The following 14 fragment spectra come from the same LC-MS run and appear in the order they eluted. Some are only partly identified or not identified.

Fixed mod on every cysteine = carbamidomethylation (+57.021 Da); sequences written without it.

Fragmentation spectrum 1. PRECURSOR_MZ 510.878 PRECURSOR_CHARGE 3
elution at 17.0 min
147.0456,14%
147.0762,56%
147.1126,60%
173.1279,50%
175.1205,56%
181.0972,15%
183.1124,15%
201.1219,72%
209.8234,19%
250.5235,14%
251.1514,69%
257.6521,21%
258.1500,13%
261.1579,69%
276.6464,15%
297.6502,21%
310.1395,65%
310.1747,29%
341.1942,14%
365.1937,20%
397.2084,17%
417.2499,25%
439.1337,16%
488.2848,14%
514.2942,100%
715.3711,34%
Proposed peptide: YCDM(ox)TESNPLER, 0.90
Formula: C61H95N17O25S2; Theoretical neutral mass: 1529.6126 Da; Intensity explained: 28%; Source protein: Cysteine-rich secretory protein 1 (CRISP1, P54107); Neutral mass: 1529.612 Da
Annotated peaks: y1 = 175.1205 | y4++ = 257.6521 | y3 = 417.2499 | b3 = 439.1337 | y4 = 514.2942 | y6 = 715.3711

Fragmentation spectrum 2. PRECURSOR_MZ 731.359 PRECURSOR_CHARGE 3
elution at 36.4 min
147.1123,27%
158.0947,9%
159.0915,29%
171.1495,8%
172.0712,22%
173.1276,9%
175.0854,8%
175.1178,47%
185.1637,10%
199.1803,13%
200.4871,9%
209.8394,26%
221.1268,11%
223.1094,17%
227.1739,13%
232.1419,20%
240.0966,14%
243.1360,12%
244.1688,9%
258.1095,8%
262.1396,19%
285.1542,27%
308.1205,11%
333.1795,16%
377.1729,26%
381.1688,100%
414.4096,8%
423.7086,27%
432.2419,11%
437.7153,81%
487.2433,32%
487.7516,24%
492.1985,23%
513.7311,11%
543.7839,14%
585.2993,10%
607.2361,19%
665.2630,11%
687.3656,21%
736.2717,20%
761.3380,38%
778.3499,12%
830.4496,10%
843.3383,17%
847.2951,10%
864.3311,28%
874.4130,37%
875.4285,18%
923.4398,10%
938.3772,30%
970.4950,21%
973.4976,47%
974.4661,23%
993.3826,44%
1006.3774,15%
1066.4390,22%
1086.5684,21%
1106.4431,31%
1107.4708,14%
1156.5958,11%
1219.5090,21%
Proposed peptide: none found
Neutral mass: 2191.055 Da

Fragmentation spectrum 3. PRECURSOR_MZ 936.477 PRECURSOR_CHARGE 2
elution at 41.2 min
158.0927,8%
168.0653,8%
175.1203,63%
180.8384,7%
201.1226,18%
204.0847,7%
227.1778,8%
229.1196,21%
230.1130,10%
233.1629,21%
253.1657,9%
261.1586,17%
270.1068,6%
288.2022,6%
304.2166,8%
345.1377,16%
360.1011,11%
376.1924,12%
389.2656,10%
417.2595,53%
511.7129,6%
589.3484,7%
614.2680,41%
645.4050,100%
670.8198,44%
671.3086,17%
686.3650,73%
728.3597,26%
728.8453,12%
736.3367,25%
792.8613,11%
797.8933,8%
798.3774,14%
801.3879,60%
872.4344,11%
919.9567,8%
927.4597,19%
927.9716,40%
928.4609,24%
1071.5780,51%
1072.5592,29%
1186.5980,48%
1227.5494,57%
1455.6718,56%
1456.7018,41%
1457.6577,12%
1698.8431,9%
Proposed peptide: FLRPGDDSSHDLMLLR, 0.99
Formula: C81H130N24O25S; Theoretical neutral mass: 1870.9360 Da; Intensity explained: 77%; Source protein: Prostate-specific antigen (KLK3, P07288); Neutral mass: 1870.939 Da
Annotated peaks: y1-NH3 = 158.0927 | y1 = 175.1203 | int(DL-CO) = 201.1226 | int(LL) = 227.1778 | int(DL) = 229.1196 | a2 = 233.1629 | b2 = 261.1586 | int(PGD) = 270.1068 | y2 = 288.2022 | a3 = 389.2656 | b3 = 417.2595 | b11++ = 614.2680 | y5 = 645.4050 | b12++ = 670.8198 | y12-NH3++ = 671.3086 | b6 = 686.3650 | y13++ = 728.3597 | b13++ = 736.3367 | y14-NH3++ = 797.8933 | b7 = 801.3879 | precursor-H2O++ = 927.4597 | precursor-NH3++ = 927.9716 | y9 = 1071.5780 | y10 = 1186.5980 | b11 = 1227.5494 | y13 = 1455.6718

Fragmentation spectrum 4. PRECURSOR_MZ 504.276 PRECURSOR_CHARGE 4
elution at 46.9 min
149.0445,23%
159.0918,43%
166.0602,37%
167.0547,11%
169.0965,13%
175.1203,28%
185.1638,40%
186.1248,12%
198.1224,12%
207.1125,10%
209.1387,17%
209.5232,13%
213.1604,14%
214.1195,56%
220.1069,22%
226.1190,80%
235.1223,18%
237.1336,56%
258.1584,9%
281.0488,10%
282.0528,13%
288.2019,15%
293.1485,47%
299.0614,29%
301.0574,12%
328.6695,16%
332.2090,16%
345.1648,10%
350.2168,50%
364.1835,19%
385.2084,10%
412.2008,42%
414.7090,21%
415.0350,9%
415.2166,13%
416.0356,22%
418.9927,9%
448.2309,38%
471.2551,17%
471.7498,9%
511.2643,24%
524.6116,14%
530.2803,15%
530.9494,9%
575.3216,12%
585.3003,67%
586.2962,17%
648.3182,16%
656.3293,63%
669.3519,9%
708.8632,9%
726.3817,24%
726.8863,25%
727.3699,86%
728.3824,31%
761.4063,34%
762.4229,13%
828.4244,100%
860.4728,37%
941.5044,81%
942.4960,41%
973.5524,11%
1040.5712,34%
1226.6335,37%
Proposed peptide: QTLQEDLLRRFPDLNR, 0.45
Neutral mass: 2013.075 Da
Annotated peaks: y1 = 175.1203 | b4 = 471.2551 | y6 = 761.4063 | b7 = 828.4244 | b8 = 941.5044

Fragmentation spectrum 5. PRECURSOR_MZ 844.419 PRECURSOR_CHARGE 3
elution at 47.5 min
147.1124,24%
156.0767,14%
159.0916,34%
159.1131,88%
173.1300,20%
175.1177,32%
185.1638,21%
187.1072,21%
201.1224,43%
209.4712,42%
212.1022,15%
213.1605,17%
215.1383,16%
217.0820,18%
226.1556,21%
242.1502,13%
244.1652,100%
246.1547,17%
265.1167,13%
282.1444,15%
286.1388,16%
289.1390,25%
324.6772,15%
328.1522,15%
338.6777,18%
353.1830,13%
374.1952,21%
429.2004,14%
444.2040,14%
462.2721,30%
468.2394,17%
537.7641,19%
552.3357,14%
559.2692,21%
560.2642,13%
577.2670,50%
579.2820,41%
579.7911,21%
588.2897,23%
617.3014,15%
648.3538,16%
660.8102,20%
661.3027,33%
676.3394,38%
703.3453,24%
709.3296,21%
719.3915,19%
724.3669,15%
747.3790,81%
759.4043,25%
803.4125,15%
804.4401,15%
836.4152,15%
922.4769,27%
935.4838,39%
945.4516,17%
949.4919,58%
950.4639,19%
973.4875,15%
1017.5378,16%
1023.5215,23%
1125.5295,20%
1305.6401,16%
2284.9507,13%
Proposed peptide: no reliable match
Neutral mass: 2530.235 Da

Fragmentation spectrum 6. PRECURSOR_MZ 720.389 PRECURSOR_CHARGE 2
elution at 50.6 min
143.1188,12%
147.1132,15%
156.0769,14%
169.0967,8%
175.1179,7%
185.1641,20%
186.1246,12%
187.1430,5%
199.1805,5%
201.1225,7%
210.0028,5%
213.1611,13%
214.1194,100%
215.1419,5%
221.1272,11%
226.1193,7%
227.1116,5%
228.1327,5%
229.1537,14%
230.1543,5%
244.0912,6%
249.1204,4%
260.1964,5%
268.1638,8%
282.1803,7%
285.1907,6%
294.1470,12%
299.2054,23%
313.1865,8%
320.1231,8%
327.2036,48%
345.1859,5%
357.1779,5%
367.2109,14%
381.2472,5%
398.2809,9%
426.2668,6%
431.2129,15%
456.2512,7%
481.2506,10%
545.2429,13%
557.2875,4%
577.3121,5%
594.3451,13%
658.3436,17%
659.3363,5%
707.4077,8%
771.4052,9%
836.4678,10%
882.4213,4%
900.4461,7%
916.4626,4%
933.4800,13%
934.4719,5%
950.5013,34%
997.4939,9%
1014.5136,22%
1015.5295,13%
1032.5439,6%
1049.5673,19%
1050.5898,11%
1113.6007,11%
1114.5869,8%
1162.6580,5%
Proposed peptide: no reliable match
Neutral mass: 1438.763 Da

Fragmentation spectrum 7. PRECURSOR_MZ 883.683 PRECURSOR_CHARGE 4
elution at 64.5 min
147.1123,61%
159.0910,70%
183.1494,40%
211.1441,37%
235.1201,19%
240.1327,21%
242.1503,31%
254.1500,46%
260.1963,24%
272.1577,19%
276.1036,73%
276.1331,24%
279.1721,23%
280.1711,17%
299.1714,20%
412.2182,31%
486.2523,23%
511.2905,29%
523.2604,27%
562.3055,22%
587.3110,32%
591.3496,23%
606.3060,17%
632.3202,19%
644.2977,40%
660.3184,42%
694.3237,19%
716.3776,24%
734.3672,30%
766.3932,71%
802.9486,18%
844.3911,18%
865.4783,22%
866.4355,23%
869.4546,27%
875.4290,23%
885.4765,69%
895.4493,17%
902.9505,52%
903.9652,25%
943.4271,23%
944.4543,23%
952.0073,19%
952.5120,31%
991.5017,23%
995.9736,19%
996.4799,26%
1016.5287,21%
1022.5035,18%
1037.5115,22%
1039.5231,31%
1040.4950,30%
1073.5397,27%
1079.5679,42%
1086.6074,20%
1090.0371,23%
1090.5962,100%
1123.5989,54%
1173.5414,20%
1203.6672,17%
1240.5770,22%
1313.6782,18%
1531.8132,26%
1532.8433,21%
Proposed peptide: no reliable match
Neutral mass: 3530.703 Da

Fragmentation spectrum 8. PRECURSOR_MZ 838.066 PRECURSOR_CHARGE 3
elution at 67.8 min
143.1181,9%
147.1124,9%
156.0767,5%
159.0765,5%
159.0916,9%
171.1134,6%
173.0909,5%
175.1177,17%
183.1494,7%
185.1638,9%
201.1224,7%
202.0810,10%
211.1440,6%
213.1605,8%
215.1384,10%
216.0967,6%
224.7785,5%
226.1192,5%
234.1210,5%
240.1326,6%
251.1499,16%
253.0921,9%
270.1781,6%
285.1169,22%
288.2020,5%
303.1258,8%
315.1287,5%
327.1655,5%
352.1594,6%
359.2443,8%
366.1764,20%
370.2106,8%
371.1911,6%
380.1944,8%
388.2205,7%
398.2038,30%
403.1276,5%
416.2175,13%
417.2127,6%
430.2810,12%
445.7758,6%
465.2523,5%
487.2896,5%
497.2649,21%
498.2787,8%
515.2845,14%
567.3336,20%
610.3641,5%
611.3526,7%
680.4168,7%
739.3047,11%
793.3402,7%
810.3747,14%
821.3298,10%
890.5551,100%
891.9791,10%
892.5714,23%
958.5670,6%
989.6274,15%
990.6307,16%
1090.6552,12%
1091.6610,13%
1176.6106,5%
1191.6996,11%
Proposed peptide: no peptide assigned
Neutral mass: 2511.176 Da

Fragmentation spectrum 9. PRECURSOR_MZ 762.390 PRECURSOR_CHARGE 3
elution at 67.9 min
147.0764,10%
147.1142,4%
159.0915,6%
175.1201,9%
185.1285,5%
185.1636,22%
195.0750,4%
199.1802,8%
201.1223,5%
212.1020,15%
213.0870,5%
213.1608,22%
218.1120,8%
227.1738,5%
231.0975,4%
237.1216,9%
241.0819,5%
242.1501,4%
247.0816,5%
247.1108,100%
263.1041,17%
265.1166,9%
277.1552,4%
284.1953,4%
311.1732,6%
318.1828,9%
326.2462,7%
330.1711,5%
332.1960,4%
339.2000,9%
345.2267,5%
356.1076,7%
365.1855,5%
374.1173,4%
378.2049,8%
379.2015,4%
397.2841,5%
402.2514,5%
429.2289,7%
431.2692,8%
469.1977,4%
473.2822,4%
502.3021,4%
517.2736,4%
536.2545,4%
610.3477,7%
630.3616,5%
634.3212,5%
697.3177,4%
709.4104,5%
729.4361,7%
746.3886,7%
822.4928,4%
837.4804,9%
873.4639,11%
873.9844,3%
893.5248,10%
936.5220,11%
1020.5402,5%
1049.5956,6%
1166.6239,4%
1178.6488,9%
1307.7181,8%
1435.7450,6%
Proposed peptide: EEDLLLQYDCLALNLHGLR, 0.90
Formula: C100H161N27O32S; Theoretical neutral mass: 2284.1522 Da; Intensity explained: 11%; Source protein: Interleukin-1 receptor-like 1 (IL1RL1, Q01638); Neutral mass: 2284.148 Da
Annotated peaks: y1 = 175.1201 | a2 = 231.0975 | b2-H2O = 241.0819 | y3 = 345.2267 | b3-H2O = 356.1076 | b3 = 374.1173 | b4-H2O = 469.1977 | y6 = 709.4104 | y7 = 822.4928 | y8 = 893.5248 | y10 = 1166.6239

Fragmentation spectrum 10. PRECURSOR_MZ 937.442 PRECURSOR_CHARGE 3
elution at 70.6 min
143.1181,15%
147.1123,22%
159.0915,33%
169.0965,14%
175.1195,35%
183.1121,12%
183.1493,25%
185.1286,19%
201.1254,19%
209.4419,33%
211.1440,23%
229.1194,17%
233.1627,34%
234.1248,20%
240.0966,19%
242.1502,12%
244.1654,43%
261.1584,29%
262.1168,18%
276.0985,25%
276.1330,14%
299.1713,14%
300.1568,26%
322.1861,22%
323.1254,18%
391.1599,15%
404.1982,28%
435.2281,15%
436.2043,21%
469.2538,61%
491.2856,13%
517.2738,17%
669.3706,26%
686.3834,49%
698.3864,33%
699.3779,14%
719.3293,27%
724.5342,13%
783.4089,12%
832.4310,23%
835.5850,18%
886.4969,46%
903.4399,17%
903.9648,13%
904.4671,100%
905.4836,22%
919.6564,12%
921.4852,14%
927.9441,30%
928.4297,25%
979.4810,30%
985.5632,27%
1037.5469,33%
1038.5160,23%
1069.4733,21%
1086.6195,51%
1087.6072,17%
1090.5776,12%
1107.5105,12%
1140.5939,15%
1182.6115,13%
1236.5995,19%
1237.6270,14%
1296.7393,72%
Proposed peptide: unknown
Neutral mass: 2809.304 Da

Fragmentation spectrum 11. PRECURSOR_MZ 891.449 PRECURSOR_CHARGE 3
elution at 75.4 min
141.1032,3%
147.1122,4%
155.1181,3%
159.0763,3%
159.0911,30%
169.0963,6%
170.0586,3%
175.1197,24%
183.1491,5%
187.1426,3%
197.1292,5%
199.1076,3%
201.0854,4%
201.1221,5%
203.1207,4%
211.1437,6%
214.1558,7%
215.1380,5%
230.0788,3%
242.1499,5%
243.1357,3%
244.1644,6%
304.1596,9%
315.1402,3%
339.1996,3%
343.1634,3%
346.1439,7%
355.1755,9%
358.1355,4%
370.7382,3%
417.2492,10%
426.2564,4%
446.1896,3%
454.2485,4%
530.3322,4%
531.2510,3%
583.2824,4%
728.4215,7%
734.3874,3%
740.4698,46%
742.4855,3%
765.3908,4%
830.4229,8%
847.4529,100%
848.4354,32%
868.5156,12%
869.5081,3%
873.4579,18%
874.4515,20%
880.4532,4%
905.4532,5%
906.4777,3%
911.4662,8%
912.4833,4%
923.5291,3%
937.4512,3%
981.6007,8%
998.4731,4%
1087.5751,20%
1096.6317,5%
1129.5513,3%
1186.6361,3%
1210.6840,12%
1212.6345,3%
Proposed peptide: no confident match
Neutral mass: 2671.325 Da

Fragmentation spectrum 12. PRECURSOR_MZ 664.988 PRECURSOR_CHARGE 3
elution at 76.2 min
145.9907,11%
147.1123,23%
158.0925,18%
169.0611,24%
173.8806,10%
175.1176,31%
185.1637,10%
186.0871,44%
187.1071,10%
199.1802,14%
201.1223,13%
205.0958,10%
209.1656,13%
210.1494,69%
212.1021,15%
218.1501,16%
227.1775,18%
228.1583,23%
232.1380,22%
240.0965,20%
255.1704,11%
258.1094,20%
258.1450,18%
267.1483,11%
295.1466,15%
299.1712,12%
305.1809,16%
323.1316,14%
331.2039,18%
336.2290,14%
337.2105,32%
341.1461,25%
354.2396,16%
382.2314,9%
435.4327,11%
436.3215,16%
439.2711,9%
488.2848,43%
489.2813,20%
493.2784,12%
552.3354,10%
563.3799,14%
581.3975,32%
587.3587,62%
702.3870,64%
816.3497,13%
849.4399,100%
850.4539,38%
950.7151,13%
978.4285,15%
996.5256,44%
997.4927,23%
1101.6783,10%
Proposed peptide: unknown
Neutral mass: 1991.942 Da

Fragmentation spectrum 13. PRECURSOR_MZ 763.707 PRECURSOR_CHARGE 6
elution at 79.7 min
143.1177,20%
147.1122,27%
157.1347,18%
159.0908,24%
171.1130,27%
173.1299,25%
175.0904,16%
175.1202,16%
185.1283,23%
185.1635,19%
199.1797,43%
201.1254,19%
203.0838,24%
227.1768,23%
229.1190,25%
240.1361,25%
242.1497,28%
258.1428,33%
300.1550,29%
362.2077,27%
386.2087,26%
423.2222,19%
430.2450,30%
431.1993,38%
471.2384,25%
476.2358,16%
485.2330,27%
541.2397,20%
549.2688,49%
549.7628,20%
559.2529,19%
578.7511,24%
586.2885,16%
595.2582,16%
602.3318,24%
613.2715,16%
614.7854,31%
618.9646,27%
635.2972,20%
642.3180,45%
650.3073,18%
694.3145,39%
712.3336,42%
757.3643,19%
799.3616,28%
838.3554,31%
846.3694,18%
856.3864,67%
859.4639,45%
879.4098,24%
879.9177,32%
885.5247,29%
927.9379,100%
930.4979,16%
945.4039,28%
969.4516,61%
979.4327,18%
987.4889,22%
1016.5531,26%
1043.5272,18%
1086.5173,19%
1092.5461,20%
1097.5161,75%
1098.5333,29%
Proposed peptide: LIMYSAHDTTVSGLQM(ox)ALDVYNGLLPPYASCHLTELYFEK, 0.40; LIM(ox)YSAHDTTVSGLQMALDVYNGLLPPYASCHLTELYFEK, 0.20
Neutral mass: 4576.198 Da
Annotated peaks (top candidate): y1 = 147.1122 | a2 = 199.1797 | b2 = 227.1768 | y2-H2O = 258.1428 | y3 = 423.2222 | y11+++ = 476.2358 | y4 = 586.2885 | y15+++ = 618.9646 | y14++ = 879.4098 | y14++ 13C = 879.9177 | y15++ = 927.9379 | y25+++ = 987.4889

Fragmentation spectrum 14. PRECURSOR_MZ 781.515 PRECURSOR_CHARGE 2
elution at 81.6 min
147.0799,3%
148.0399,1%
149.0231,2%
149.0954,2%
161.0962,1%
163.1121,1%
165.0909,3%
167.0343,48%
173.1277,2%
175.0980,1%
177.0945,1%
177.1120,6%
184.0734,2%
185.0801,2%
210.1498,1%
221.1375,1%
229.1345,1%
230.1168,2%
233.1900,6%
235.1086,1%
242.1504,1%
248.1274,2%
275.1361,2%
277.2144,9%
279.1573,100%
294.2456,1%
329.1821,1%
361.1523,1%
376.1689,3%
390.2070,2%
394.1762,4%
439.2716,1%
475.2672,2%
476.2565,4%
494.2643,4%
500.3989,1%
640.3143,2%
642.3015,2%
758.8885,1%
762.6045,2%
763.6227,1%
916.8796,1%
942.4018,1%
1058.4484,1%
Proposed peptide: none found
Neutral mass: 1561.015 Da

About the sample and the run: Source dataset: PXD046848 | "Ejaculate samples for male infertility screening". Sample organism: Homo sapiens. The study compares the proteome of whole ejaculate with the proteomes of seminal plasma and spermatozoa separated from the same ejaculate. The aim is to judge whether ejaculate can serve as a simple specimen for protein markers of male fertility. Semen came from three healthy normozoospermic fertile donors; each fraction was measured by label-free shotgun proteomics with technical replicate injections. Ejaculate split; centrifugation separated seminal plasma and PBS-washed spermatozoa. SDS lysis, 1D-gel concentration, in-gel trypsin digestion. Nano-LC (Ultimate 3000) on a Q Exactive HF Orbitrap, label-free shotgun. Conditions of this sample: material: seminal plasma; clinical group: healthy normozoospermic fertile. The enzyme used for digestion was trypsin. Analysis was carried out on Q Exactive HF.